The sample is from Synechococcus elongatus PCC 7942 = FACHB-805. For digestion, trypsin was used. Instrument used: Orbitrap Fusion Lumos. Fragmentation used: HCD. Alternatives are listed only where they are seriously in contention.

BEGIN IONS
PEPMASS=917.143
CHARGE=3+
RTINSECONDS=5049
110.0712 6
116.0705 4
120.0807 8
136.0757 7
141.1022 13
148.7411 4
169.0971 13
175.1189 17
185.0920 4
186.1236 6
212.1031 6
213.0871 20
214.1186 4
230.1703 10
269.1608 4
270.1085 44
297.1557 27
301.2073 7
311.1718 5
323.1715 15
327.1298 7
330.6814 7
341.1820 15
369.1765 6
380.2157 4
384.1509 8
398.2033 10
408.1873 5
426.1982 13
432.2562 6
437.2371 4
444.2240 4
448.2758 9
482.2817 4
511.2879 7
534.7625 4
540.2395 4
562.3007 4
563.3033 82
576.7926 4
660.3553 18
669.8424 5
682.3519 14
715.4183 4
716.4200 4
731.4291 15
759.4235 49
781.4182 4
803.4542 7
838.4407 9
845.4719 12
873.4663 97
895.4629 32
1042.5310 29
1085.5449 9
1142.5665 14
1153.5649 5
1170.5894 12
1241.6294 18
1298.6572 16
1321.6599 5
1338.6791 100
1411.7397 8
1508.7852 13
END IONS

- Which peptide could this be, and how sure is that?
  (+229.16)-AFDPVNPDGVGLPAQFGGVSYGTVR
P(correct): 0.99

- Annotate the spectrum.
  175.1189 is y1, 432.2562 is y4, 682.3519 is y6, 781.4182 is y7, 838.4407 is y8, 895.4629 is y9, 1042.5310 is y10, 1170.5894 is y11, 1338.6791 is y13, 669.8424 is y13^2+, 301.2073 is b1, 448.2758 is b2, 563.3033 is b3, 660.3553 is b4, 759.4235 is b5, 873.4663 is b6, 1085.5449 is b8, 1142.5665 is b9, 1241.6294 is b10, 1298.6572 is b11, 1411.7397 is b12, 1508.7852 is b13, 1153.5649 is y11-NH3, 576.7926 is y11-H2O^2+, 1321.6599 is y13-NH3, 731.4291 is a5, 845.4719 is a6, 141.1022 is PA-CO internal, 169.0971 is PA internal, 185.0920 is DP-CO internal, 186.1236 is VN-CO internal, 212.1031 is NP internal, 213.0871 is DP internal, 214.1186 is VN internal, 270.1085 is PDG internal, 297.1557 is PAQ internal, 311.1718 is PVN internal, 327.1298 is NPD internal, 369.1765 is PDGV internal, 384.1509 is NPDG internal, 426.1982 is DPVN internal, 444.2240 is PAQF internal, 120.0807 is immonium F, 136.0757 is immonium Y, 230.1703 is whole tag

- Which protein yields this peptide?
  Probable porin major outer membrane protein (Synpcc7942_1635, Q31MQ4), residues 379 to 403; the same sequence is also encoded elsewhere (other genes: 1).

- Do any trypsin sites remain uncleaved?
  The peptide contains none.

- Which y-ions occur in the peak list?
  y1, y4, y6, y7, y8, y9, y10, y11 and y13.

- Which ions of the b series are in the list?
  b1, b2, b3, b4, b5, b6, b8, b9, b10, b11, b12 and b13.